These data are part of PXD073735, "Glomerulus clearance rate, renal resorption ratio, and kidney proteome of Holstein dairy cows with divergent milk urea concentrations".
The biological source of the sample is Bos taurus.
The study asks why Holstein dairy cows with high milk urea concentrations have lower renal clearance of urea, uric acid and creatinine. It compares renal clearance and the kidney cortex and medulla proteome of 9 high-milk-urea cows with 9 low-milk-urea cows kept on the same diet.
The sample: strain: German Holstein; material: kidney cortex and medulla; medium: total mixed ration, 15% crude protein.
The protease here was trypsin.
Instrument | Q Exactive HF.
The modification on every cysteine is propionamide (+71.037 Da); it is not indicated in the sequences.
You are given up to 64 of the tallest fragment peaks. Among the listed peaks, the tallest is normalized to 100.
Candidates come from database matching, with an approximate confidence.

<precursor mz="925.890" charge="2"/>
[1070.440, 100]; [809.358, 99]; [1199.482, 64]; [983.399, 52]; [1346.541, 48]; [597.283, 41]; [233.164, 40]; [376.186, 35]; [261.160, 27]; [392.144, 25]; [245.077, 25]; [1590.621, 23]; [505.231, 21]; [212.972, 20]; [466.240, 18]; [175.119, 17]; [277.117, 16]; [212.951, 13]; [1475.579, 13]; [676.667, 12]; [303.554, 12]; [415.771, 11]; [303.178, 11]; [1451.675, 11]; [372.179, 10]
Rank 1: FLDEFESCPDMYQR (secure, 99%)
Modifications: only the fixed ones
Matched intensity: 88%
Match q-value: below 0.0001
Taxon: Bos taurus
Matched peaks: 175.119 -> y1, 233.164 -> a2, 245.077 -> internal-DE, 261.160 -> b2, 277.117 -> internal-EF, 303.178 -> y2, 376.186 -> b3, 392.144 -> internal-DEF, 466.240 -> y3, 505.231 -> b4, 597.283 -> y4, 809.358 -> y6, 983.399 -> y7, 1070.440 -> y8, 1199.482 -> y9, 1346.541 -> y10, 1475.579 -> y11, 1590.621 -> y12